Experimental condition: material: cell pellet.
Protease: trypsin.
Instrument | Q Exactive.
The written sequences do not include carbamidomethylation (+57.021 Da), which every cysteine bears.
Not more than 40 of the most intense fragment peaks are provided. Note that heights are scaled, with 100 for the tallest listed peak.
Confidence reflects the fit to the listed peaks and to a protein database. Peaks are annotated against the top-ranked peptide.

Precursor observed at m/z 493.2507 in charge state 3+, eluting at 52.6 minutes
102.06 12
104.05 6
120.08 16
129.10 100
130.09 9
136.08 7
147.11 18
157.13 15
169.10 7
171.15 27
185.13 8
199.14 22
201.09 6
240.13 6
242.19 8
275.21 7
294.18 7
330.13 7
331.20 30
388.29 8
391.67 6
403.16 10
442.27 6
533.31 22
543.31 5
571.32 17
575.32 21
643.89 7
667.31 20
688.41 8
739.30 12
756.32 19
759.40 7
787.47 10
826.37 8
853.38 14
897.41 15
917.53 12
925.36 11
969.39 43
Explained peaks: y1 at 147.11 | y2 at 294.18 | y5 at 533.31 | b2 at 185.13 | y1-H2O at 129.10 | y1-NH3 at 130.09 | a2 at 157.13 | imm(E) at 102.06 | imm(M) at 104.05 | imm(F) at 120.08
Suggested sequence: ALSNMAIEDPAAFK, probability 90%
Calculated monoisotopic mass: 1476.7283 Da; Precursor mass error: +1.4 ppm; Share of listed intensity explained: 36%; Cleavages seen: 4 of 13; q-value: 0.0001; Precursor neutral mass: 1476.730 Da; Order not shown by the fragments: A1-L2, S3-D9, P10-A12